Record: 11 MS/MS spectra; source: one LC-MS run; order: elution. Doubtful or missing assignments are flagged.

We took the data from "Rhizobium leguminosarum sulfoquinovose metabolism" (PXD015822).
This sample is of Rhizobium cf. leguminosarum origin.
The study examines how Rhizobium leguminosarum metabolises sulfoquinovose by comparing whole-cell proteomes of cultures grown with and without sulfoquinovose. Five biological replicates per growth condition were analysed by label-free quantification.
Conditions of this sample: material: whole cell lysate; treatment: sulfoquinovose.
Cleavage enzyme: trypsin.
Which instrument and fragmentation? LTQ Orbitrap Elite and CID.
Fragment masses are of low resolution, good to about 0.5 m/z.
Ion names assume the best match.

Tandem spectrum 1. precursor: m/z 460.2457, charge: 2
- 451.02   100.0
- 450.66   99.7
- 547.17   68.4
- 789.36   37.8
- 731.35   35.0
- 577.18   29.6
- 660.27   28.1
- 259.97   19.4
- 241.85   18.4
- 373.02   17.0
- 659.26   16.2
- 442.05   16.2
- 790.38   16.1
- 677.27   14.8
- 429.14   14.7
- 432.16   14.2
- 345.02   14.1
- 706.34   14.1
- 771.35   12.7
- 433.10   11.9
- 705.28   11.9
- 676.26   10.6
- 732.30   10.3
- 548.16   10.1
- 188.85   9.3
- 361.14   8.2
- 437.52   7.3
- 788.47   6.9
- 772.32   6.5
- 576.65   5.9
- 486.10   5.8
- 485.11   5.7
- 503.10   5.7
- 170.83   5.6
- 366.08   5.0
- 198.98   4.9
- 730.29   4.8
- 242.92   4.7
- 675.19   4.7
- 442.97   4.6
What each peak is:
  361.14 y3
  432.16 y4
  547.17 y5
  660.27 y6
  731.35 y7
  366.08 y7 2+
  188.85 b2
  259.97 b3
  373.02 b4
  451.02 prec-H2O 2+
  548.16 y5 13C
  732.30 y7 13C
Peptide call: TSALN(+0.98)ASVR, probability 0.98
PTMs: deamidation on N5
Formula: C37H66N12O15
Share of listed intensity explained: 44%
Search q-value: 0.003
Residues whose order the peaks leave open: T1-S2, S7-R9

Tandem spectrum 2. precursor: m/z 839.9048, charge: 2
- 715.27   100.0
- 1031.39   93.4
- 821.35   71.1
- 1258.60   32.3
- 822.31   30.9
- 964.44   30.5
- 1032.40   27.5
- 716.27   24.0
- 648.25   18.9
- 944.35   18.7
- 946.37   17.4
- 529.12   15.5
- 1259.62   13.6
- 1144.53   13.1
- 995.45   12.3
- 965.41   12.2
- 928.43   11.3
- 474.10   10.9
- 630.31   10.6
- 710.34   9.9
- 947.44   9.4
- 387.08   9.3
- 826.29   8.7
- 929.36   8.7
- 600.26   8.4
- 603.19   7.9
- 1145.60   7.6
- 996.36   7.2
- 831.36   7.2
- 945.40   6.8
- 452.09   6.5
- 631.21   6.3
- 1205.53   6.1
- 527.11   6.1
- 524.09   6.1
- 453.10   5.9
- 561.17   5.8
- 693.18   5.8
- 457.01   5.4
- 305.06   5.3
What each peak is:
  387.08 y3
  474.10 y4
  561.17 y5
  715.27 y7
  944.35 y9
  1031.39 y10
  1144.53 y11
  1258.60 y12
  648.25 b6
  964.44 b9
  1205.53 b12
  457.01 y4-NH3
  600.26 y6-H2O
  826.29 y8-NH3
  305.06 b3-NH3
  630.31 b6-H2O
  946.37 b9-H2O
  716.27 y7 13C
  945.40 y9 13C
  947.44 b9-H2O 13C
  965.41 b9 13C
  1032.40 y10 13C
  1145.60 y11 13C
  1259.62 y12 13C
Peptide call: FSSVNISTQPGSSPDR, probability 0.99
PTMs: none
Formula: C70H111N21O27
Share of listed intensity explained: 69%
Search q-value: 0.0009
Residues whose order the peaks leave open: F1-V4, T8-Q9, P10-G11, P14-R16

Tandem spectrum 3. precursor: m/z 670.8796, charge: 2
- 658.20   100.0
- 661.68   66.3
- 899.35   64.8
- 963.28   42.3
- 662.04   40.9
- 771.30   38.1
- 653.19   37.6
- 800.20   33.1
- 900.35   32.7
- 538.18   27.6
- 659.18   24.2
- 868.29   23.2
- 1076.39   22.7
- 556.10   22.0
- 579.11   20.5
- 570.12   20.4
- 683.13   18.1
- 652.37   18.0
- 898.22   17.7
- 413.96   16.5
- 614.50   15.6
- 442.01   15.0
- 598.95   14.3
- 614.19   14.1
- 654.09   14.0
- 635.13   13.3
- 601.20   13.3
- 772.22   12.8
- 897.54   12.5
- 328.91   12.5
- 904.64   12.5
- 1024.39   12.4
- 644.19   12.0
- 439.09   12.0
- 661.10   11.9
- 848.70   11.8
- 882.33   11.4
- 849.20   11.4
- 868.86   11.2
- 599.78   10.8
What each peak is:
  601.20 y6
  658.20 y7
  771.30 y8
  899.35 y9
  614.19 y13 2+
  442.01 b5
  570.12 b6
  683.13 b7
  1024.39 b11
  882.33 y9-NH3
  661.68 prec-H2O 2+
  659.18 y7 13C
  772.22 y8 13C
  900.35 y9 13C
Peptide call: IGN(+0.98)GVQIGGQVGIK, probability 0.85
PTMs: deamidation on N3
Formula: C58H101N17O19
Share of listed intensity explained: 47%
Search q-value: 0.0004
Residues whose order the peaks leave open: G2-V5, G9-V11, G12-K14

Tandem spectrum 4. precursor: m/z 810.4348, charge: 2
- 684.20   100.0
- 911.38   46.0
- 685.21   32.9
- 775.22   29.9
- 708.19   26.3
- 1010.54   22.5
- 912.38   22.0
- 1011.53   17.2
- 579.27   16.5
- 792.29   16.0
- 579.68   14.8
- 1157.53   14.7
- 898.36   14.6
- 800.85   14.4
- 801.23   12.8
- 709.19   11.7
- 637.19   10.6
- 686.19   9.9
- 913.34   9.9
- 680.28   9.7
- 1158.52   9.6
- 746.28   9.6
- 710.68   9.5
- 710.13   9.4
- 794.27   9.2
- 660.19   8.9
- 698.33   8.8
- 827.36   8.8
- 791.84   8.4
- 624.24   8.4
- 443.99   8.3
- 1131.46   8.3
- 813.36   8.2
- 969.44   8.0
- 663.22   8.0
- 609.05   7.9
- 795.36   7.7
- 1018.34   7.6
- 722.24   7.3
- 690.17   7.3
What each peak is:
  684.20 y6
  911.38 y8
  1010.54 y9
  1157.53 y10
  579.27 y10 2+
  609.05 b6
  708.19 b7
  1131.46 b11
  443.99 b5-H2O
  690.17 b7-H2O
  800.85 prec-H2O 2+
  685.21 y6 13C
  709.19 b7 13C
  912.38 y8 13C
  1011.53 y9 13C
  1158.52 y10 13C
Peptide call: AGAFDFVVKPVSPER via the M+1 peak, probability 0.99
PTMs: none
Formula: C75H115N19O21
Share of listed intensity explained: 59%
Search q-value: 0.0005
Residues whose order the peaks leave open: A1-D5, V8-K9, P10-V11, S12-R15

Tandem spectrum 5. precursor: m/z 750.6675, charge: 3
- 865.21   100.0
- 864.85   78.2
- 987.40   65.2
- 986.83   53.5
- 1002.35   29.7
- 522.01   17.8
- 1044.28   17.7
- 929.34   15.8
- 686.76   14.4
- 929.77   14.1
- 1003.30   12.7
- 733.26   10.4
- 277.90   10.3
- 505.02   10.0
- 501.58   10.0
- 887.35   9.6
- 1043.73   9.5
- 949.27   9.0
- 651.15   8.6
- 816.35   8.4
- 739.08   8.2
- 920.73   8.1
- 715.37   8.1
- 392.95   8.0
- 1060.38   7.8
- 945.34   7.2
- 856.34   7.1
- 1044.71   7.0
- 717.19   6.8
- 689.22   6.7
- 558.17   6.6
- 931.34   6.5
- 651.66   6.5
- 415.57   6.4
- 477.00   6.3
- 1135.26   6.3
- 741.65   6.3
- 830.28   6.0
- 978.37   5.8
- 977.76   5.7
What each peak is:
  715.37 y7
  830.28 y8
  415.57 y8 2+
  945.34 y9
  1002.35 y10
  501.58 y10 2+
  558.17 y11 2+
  651.15 y12 2+
  686.76 y13 2+
  816.35 y15 2+
  865.21 y16 2+
  987.40 y18 2+
  1044.28 y19 2+
  277.90 b2
  522.01 b4
  949.27 b8
  1135.26 b9
  977.76 y18-H2O 2+
  505.02 b4-NH3
  931.34 b8-H2O
  929.34 b17 2+ or y17 2+
  1003.30 y10 13C
Peptide call: YNDEPC(+57.02)VAWLGN(+0.98)DGAGHFVK, probability 0.98
PTMs: carbamidomethylation on C6 and deamidation on N12
Formula: C100H140N26O32S
Share of listed intensity explained: 60%
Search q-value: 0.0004
Residues whose order the peaks leave open: D3-E4, C6-V7, G14-K20

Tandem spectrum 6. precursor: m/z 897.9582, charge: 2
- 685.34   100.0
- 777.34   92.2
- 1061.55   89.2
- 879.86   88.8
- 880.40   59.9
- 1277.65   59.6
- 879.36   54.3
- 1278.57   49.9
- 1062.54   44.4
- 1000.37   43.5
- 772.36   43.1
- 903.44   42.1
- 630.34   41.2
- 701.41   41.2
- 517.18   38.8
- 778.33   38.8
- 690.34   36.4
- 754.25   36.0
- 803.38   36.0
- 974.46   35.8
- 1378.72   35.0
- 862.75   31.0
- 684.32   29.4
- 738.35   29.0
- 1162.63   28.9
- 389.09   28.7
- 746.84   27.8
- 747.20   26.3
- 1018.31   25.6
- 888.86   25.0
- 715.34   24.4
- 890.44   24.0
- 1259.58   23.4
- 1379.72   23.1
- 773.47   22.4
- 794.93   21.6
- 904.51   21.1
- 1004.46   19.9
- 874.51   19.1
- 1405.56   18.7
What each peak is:
  389.09 y3
  630.34 y5
  701.41 y6
  772.36 y7
  903.44 y8
  974.46 y9
  1061.55 y10
  1162.63 y11
  1277.65 y12
  1378.72 y13
  690.34 y13 2+
  746.84 y14 2+
  803.38 y15 2+
  1405.56 b14
  684.32 y6-NH3
  715.34 b7-H2O
  1004.46 b10-H2O
  517.18 b5 or y4
  1259.58 b13-H2O or y12-H2O
  773.47 y7 13C
  904.51 y8 13C
  1062.54 y10 13C
  1278.57 y12 13C
  1379.72 y13 13C
Peptide call: TSINTN(+0.98)TSAMAALQTLR via the M+1 peak, probability 0.55; TSIN(+0.98)TNTSAMAALQTLR via the M+1 peak, probability 0.35
From protein: Flagellin (HLI17_15795, A0A7Y2R5M4)

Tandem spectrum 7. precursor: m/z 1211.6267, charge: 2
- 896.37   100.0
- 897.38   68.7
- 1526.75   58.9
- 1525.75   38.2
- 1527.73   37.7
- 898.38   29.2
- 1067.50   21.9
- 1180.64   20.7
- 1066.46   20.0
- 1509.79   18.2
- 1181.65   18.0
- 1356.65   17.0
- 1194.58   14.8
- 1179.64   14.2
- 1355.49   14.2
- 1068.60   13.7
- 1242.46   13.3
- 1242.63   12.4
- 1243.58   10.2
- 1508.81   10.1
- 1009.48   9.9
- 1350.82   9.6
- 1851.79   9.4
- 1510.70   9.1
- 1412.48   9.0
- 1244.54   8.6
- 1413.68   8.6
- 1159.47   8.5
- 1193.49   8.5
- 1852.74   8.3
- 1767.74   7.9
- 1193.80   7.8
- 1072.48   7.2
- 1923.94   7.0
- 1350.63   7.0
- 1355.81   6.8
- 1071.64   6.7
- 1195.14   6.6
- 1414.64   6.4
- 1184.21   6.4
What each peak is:
  896.37 y8
  1009.48 y9
  1066.46 y10
  1179.64 y11
  1509.79 y14
  1072.48 b10
  1242.46 b12
  1355.49 b13
  1412.48 b14
  1525.75 b15
  897.38 y8 13C
  1413.68 b14 13C
  1510.70 y14 13C
Peptide call: ANVVEAAEQC(+57.02)GILGIPEVAEPVR via the M+1 peak, probability 0.90
PTMs: carbamidomethylation on C10
Formula: C104H173N29O35S
Share of listed intensity explained: 47%
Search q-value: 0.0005
Residues whose order the peaks leave open: A1-Q9, G11-I12, P16-R23

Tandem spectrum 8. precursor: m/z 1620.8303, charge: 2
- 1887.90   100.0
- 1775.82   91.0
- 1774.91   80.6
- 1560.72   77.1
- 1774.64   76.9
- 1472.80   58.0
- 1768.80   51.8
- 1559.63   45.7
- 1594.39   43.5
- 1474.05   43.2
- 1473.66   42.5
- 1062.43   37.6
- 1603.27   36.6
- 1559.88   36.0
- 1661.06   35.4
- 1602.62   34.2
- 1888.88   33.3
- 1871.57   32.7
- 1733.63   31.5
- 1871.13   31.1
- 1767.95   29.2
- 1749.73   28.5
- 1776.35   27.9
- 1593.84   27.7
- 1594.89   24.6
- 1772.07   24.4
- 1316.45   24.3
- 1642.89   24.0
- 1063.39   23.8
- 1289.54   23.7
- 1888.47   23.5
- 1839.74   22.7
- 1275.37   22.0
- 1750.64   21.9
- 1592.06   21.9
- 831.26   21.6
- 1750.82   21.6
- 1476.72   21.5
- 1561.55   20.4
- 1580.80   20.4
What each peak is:
  1062.43 y9
  1472.80 y13
  1559.63 y14
  1661.06 y15
  831.26 y15 2+
  1774.91 y16
  1887.90 y17
  1767.95 b17
  1642.89 y15-H2O
  1749.73 b17-H2O
  1063.39 y9 13C
  1473.66 y13 13C
  1750.64 b17-H2O 13C
  1775.82 y16 13C
Peptide call: TTDSNQLLASGTYINTSPTLVEINMTSLVR via the M+1 peak, probability 0.30; TTDSNQLLASGTYLNTSPTLVEINMTSLVR via the M+1 peak, probability 0.30
Mass alone cannot separate the I and L versions.

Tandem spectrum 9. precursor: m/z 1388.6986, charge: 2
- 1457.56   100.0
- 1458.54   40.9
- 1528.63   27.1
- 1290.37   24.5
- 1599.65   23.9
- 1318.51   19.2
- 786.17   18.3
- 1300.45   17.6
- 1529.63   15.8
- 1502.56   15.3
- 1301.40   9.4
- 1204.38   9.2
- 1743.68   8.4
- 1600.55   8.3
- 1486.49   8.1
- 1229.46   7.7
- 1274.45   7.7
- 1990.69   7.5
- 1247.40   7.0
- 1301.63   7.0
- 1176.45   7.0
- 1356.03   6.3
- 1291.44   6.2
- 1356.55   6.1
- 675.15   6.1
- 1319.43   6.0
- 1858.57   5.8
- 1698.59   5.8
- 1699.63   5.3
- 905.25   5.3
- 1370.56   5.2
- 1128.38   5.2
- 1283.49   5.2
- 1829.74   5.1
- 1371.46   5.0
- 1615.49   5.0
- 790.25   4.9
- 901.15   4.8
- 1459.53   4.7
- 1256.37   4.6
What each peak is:
  675.15 y6
  905.25 y8
  1204.38 y11
  1457.56 y14
  1528.63 y15
  1599.65 y16
  1698.59 y17
  1829.74 y18
  1176.45 b12
  1247.40 b13
  1318.51 b14
  1229.46 b13-H2O
  1300.45 b14-H2O
  1301.40 b14-H2O 13C
  1319.43 b14 13C
  1458.54 y14 13C
  1529.63 y15 13C
  1600.55 y16 13C
  1699.63 y17 13C
Peptide call: TSAFAGLLGQMVAAPGVTVVDDGTIDNR via the M+1 peak, probability 0.90
PTMs: none
Formula: C119H195N33O41S
Share of listed intensity explained: 66%
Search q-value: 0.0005
Residues whose order the peaks leave open: T1-Q10, P15-V17, T18-V20, G23-R28

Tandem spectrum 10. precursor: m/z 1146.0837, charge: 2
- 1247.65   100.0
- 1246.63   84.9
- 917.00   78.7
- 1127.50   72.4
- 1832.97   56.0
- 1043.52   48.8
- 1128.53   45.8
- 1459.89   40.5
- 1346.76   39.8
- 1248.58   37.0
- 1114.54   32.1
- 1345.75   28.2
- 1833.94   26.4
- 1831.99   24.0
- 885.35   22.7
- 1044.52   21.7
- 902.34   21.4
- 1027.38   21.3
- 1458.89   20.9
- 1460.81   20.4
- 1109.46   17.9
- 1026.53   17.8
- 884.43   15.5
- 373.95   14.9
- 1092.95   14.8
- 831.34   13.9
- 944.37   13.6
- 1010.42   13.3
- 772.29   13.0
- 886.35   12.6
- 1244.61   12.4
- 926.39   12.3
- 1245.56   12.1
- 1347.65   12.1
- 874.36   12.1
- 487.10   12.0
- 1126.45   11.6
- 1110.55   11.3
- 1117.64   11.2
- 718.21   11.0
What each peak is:
  1247.65 y11
  1346.76 y12
  1459.89 y13
  1832.97 y16
  917.00 y16 2+
  831.34 b7
  944.37 b8
  1043.52 b9
  926.39 b8-H2O
  1026.53 b9-NH3
  1127.50 b10-NH3
  1044.52 b9 13C
  1128.53 b10-NH3 13C
  1248.58 y11 13C
  1347.65 y12 13C
  1460.81 y13 13C
  1833.94 y16 13C
Peptide call: ENDVPFELVTPEN(+0.98)IATYLPK via the M+1 peak, probability 0.60

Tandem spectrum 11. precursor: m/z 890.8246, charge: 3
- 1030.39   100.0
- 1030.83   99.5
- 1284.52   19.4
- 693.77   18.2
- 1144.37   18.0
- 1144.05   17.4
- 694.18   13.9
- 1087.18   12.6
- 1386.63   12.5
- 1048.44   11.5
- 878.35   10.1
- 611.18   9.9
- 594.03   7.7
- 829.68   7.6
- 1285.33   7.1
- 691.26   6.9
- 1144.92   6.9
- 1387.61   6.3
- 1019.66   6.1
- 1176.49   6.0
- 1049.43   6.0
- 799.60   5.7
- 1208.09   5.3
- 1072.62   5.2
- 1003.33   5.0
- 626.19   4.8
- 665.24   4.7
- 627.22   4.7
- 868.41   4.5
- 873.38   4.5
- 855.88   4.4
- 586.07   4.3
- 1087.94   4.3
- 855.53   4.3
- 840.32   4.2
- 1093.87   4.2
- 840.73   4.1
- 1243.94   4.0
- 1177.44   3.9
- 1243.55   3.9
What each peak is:
  665.24 y5
  878.35 y7
  1048.44 y9
  1176.49 y10
  1386.63 y12
  693.77 y12 2+
  868.41 y15 2+
  1030.39 y18 2+
  1087.18 y19 2+
  1144.37 y20 2+
  1208.09 y21 2+
  1243.55 y22 2+
  611.18 b6
  1284.52 b12
  840.32 b16 2+
  1003.33 b19 2+
  1049.43 y9 13C
  1177.44 y10 13C
  1285.33 b12 13C
  1387.61 y12 13C
Peptide call: LAAQNIPNIDVLPIQGINVYDIVR with a sodium ion in place of a proton (+21.982 Da); the site is not settled, probability 0.90